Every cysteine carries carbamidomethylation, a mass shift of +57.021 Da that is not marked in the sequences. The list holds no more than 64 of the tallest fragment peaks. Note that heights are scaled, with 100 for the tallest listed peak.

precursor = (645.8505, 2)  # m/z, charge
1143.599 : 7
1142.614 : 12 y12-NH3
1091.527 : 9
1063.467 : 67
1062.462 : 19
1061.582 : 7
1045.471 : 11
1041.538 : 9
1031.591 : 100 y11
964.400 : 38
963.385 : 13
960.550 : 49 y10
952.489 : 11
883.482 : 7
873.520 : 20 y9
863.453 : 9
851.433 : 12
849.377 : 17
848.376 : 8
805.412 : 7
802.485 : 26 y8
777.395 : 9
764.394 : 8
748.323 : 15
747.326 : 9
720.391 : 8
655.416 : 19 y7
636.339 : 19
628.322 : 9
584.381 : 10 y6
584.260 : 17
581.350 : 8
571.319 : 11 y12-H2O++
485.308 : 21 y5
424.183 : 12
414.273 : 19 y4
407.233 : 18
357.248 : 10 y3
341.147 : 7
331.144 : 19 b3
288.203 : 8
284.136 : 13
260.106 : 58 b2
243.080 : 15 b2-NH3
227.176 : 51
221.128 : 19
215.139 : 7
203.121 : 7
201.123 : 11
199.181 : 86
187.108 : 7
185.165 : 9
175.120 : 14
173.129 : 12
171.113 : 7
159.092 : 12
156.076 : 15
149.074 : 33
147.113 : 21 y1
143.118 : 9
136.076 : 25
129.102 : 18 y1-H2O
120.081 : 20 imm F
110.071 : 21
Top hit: MQASAFAVAGPLK (confidence 0.99)
Mods: none; Chemical formula: C58H95N15O16S; Calculated monoisotopic mass: 1289.6802 Da; Backbone bonds with an ion: 10 of 12; Neutral mass: 1289.686 Da; Order not fixed by the main ion series: M1-Q2, P11-L12

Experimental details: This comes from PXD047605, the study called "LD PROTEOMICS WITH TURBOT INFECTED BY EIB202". The material is from Scophthalmus maximus. Sample details: material: liver lipid droplets; time: 48 hours post-injection; treatment: PBS injection (control). Proteins were cut into peptides with trypsin. Fragmentation: HCD; instrument: Q Exactive HF.